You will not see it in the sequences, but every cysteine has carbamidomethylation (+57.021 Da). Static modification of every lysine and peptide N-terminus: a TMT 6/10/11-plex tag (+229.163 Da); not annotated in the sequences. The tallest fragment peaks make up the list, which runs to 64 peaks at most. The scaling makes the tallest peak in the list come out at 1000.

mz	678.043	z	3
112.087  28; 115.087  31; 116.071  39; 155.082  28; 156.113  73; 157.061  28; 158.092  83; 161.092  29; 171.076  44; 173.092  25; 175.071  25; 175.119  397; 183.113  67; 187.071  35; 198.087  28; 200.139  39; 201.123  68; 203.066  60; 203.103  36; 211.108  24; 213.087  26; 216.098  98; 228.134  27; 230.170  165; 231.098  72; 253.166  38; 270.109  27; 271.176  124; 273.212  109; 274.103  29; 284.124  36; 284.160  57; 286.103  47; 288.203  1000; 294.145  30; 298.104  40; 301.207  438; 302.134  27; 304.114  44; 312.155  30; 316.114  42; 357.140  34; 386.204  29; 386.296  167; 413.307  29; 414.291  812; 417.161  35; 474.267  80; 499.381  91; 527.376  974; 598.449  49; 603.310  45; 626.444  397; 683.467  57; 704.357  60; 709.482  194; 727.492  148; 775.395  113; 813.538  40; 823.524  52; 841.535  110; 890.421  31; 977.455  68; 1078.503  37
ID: AILVTNLTSDATEADLR
P(correct): 99%
Formula: C84[13C]4H151N22[15N]O31; Matched intensity: 92%; Neutral mass: 2031.107 Da; Stretches of unproven order: A14-D15
Assigned peaks: imm(R-NH3) (112.09); internal AT-H2O (155.08); y1-NH3 (158.09); internal AT (173.09); internal SD-CO (175.07); y1 (175.12); internal VT-H2O (183.11); internal DA (187.07); internal TN-H2O (198.09); internal NL-CO (200.14); internal VT (201.12); internal SD (203.07); internal TE-CO (203.10); internal TE-H2O (213.09); internal TN (216.10); internal NL (228.13); intact tag (230.17); internal TE (231.10); y2-NH3 (271.18); a1 (273.21); internal SDA (274.10); internal ATE-H2O (284.12); internal TSD-H2O (286.10); y2 (288.20); internal EAD-H2O (298.10); b1 (301.21); internal ATE (302.13); internal TSD (304.11); internal EAD (316.11); y3-NH3 (386.20); a2 (386.30); b2 (414.29); internal DATE (417.16); y4 (474.27); a3 (499.38); b3 (527.38); a4 (598.45); y5 (603.31); b4 (626.44); y6 (704.36); b5-H2O (709.48); b5 (727.49); y7 (775.40); a6 (813.54); b6-H2O (823.52); b6 (841.54); y8 (890.42); y9 (977.46); y10 (1078.50)

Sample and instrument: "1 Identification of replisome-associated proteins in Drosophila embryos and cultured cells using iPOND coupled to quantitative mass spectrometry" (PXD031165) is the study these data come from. The sample derives from Drosophila melanogaster. Sample conditions: material: whole embryos; time: 3-5 h after egg laying (post-MZT); extract: iPOND streptavidin pull-down of EdU-labelled nascent chromatin; multiplexed conditions: EdU pulse and thymidine chase replicates. enzyme=trypsin. MS2 fragmentation method: HCD.